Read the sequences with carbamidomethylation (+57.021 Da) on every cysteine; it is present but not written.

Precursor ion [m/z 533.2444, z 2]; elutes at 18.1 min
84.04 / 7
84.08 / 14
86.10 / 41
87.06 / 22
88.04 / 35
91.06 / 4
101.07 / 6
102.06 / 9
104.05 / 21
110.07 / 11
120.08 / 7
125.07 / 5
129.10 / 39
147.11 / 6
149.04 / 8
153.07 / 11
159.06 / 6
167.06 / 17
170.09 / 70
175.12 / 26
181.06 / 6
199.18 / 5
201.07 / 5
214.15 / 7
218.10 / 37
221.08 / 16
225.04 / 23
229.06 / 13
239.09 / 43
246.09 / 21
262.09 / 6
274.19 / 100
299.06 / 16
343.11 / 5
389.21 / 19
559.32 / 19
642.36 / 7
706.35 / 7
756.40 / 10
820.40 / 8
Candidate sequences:
1. NMNM[Oxidation]GIDVR: firm, 99%
Mods: oxidation on M4 | Molecular formula: C41H72N14O15S2 | Calculated mass: 1064.4743 Da | Precursor error: -0.0 ppm | Intensity explained: 54% | Cleavages seen: 6 of 8 | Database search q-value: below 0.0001 | Protein: Outer membrane protein (VSAL_I1132, B6EJ86) | Residues: 302-310 | Organism: Aliivibrio salmonicida | Order not fixed by the main ion series: N1-M2, G5-I6
Fragment assignments:
mz,ion
274.19,y2
86.10,imm. L/I
218.10,a2
88.04,imm. D
175.12,y1
87.06,a1
246.09,b2
104.05,imm. M
389.21,y3
559.32,y5
229.06,b2-NH3
756.40,y7-CH4SO
820.40,y7
642.36,y6-CH4SO
706.35,y6
262.09,internal-NM[Oxidation]
343.11,b3-NH3

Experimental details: The biological material was derived from Aliivibrio salmonicida LFI1238. Recorded for this sample: strain: LFI1238; medium: minimal medium with 1% beta-chitin as sole carbon source; time: mid-exponential phase. The enzyme used for digestion was trypsin. Fragmentation was carried out by HCD, with Q Exactive as the instrument.